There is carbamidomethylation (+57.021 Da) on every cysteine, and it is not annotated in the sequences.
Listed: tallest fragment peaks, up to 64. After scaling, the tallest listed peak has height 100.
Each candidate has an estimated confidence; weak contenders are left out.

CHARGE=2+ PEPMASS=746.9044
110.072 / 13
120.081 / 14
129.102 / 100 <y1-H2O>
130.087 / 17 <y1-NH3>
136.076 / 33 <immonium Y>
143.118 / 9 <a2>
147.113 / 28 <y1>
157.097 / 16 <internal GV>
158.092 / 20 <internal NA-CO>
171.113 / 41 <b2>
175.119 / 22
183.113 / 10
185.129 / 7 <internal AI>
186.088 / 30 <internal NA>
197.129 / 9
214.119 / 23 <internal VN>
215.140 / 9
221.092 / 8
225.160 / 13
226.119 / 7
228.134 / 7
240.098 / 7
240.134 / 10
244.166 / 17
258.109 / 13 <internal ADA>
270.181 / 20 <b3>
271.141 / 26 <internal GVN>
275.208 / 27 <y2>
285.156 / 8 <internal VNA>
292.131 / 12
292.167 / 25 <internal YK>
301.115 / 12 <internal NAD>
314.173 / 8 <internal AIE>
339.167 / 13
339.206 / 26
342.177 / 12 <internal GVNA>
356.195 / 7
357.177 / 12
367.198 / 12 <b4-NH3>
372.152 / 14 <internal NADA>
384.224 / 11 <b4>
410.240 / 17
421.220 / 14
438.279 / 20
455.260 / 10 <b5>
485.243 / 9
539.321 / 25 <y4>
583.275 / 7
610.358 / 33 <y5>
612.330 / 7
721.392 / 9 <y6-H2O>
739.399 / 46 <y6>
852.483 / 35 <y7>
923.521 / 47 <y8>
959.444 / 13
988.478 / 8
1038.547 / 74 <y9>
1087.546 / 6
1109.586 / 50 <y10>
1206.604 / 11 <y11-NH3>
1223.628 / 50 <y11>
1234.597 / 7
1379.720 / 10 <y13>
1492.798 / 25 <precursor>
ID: LGVNADAIEATYKK
How sure: 99%
Calculated monoisotopic mass: 1491.7933 Da; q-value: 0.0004

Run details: Species in the dataset: Spodoptera frugiperda and Trichoplusia ni. Sample conditions: strain: Sf21; material: cells; extract: tryptic peptides, high pH reversed-phase prefractionated; method: MaxQuant Andromeda peak list, HCD FTMS. The proteins underwent trypsin digestion. Fragment peaks have been charge-reduced to 1+ wherever their charge could be determined.